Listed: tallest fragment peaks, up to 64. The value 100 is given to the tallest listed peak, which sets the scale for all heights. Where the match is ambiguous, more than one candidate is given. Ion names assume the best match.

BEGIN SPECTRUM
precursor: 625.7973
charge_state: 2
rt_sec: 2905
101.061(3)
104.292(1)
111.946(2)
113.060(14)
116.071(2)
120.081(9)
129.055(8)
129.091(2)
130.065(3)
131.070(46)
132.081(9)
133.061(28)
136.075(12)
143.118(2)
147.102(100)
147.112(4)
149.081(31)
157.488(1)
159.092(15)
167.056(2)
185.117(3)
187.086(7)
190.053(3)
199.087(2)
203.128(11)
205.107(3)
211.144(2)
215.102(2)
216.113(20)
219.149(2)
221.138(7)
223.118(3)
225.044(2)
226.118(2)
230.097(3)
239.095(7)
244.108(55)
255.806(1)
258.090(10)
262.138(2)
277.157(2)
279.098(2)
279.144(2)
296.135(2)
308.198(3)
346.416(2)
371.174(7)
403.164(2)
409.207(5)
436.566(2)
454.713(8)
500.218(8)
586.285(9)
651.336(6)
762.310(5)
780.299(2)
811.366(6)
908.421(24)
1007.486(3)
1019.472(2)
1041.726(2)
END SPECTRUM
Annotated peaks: [(147.112, "y1+ +K"), (262.138, "y2+ +D"), (409.207, "y3+ +F"), (651.336, "y5+ +LE"), (811.366, "y6+ +C(cam)"), (908.421, "y7+ +P"), (454.713, "y7++"), (1007.486, "y8+ +V"), (244.108, "b2+ +GW"), (216.113, "a2+"), (371.174, "int PC(cam)L"), (403.164, "int C(cam)LE"), (500.218, "int PC(cam)LE"), (762.310, "int PC(cam)LEFD"), (120.081, "immonium F"), (159.092, "immonium W")]
Possible peptides:
1. GWVPC(cam)LEFDK - very high
Chemical formula: C58H83N13O16S | Matched intensity: 33% | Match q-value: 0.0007 | Protein match: Ribulose bisphosphate carboxylase small subunit, chloroplastic (RBCS, Q67UV8) | Protein positions: 87-96 | Order not fixed by the main ion series: G1-W2, L6-E7

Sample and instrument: The biological source of the sample is Oryza sativa. Protein cleavage by trypsin. Run on Q Exactive.